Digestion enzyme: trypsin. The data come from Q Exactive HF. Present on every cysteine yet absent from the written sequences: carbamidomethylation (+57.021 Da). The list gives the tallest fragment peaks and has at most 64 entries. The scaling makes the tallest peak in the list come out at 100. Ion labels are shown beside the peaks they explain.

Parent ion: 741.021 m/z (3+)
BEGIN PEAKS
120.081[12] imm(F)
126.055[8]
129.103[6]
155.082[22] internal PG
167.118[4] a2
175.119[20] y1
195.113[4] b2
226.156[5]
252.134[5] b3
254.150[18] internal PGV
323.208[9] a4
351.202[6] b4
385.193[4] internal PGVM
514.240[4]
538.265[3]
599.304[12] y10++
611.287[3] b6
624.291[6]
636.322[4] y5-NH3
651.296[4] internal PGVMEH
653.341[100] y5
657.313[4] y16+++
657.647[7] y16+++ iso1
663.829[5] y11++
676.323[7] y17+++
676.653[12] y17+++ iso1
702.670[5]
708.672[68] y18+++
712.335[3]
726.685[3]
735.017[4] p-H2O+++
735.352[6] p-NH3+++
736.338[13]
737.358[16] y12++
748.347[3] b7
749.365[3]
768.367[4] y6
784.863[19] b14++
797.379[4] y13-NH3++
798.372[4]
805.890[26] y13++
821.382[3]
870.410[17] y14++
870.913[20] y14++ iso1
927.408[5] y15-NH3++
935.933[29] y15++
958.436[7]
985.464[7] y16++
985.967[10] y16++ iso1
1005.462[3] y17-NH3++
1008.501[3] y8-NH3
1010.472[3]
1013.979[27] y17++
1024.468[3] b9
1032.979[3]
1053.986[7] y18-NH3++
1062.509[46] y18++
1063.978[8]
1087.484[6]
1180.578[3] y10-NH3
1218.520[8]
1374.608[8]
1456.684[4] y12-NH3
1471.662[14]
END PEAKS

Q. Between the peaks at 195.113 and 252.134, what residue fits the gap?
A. The difference is 57.021, which corresponds to glycine (G), residue mass 57.021.

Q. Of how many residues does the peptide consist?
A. Peptide length = 19 residues.

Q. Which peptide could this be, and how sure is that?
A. PPGVMEHFETATRDPSFFR 0.99